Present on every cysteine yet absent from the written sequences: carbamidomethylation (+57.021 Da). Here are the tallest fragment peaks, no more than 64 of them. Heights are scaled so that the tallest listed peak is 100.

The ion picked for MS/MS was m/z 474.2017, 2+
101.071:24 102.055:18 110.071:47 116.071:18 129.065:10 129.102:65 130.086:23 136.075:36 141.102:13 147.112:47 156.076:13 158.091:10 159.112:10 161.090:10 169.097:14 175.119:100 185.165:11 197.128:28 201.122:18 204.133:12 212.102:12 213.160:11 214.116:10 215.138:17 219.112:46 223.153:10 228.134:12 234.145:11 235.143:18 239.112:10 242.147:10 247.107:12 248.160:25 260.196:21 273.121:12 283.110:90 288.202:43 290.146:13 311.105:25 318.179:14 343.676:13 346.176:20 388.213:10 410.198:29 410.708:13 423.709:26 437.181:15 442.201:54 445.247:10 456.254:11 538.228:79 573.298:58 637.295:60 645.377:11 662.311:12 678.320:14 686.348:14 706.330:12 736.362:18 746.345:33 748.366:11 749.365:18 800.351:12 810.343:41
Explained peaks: y1 +R 175.119 | y2 +D 290.146 | y3 +M(+15.99) 437.181 | y4 +T 538.228 | y5 +V 637.295 | y6 +Y 800.351 | b2 +M(+15.99)Y 311.105 | y1-NH3 158.091 | y2-NH3 273.121 | y5-CH4SO 573.298 | y6-CH4SO 736.362 | b2-CH4SO 247.107 | b3-CH4SO 346.176 | a2 283.110 | parent-CH4SO 2+ 442.201 | immonium Y 136.075
Peptide call: M(+15.99)YVTM(+15.99)DR 0.99
Monoisotopic mass: 946.3888 Da
Bonds covered: 6 of 6
Measured neutral mass: 946.389 Da
Residues whose order the peaks leave open: none

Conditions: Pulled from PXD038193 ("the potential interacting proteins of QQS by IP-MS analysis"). Organism: Arabidopsis thaliana. The sample: material: anthers; time: flower stage 12-15; genotype: QQS overexpression (35S:QQS-Flag); extract: anti-FLAG immunoprecipitation. The protein sample was treated with trypsin for digestion. Fragmentation was carried out by HCD, with LTQ as the instrument.